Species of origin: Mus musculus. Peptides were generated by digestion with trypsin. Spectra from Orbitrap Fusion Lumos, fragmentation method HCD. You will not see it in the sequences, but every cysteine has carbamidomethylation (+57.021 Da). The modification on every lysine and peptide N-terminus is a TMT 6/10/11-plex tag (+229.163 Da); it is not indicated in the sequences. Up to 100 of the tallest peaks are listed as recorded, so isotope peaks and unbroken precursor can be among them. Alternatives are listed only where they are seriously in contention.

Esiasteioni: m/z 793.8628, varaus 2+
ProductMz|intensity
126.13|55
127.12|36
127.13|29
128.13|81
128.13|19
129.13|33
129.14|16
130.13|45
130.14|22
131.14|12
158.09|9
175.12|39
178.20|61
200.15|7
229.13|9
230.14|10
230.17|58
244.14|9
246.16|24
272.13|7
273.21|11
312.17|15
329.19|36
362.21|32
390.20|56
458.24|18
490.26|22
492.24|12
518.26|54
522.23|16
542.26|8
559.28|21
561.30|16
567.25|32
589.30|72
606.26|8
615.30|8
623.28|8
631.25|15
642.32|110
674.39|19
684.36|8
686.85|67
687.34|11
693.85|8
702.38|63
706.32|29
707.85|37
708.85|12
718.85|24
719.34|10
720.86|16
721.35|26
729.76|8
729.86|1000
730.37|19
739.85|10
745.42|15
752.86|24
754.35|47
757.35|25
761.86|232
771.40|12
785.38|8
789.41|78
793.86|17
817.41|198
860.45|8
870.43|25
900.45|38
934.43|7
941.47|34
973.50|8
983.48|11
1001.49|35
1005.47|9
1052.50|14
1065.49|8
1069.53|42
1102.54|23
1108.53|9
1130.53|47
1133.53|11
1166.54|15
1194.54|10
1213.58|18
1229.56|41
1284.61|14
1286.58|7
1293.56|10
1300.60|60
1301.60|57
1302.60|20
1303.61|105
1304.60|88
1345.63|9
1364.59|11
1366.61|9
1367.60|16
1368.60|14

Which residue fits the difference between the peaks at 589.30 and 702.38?
The spacing of 113.08 matches leucine or isoleucine (L/I), whose residue mass is 113.08.

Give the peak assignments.
reporter (126.13), reporter (127.12), reporter (127.13), reporter (128.13), reporter (128.13), reporter (129.13), reporter (129.14), reporter (130.13), reporter (130.14), reporter (131.14), y1-NH3 (158.09), y1 (175.12), y2-NH3 (229.13), cleaved tag (230.17), y2 (246.16), y3-CH4SO (329.19), a1 (362.21), b1 (390.20), y4-CH4SO (458.24), a2 (490.26), b2 (518.26), y4 (522.23), y5-CH4SO (559.28), a3 (561.30), b3 (589.30), y5-NH3 (606.26), y5 (623.28), a4 (674.39), b4 (702.38), y6-CH4SO (706.32), prec-CH4SO 2+ (761.86), a5 (789.41), prec 2+ (793.86), b5 (817.41), b6-CH4SO (900.45), y8-CH4SO (934.43), b7-CH4SO (1001.49), y9-CH4SO (1005.47), b7 (1065.49), b8-CH4SO (1130.53), y10-CH4SO (1133.53), a8 (1166.54), b8 (1194.54)

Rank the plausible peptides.
CQALDM[Oxidation]TEM[Oxidation]AR (99%)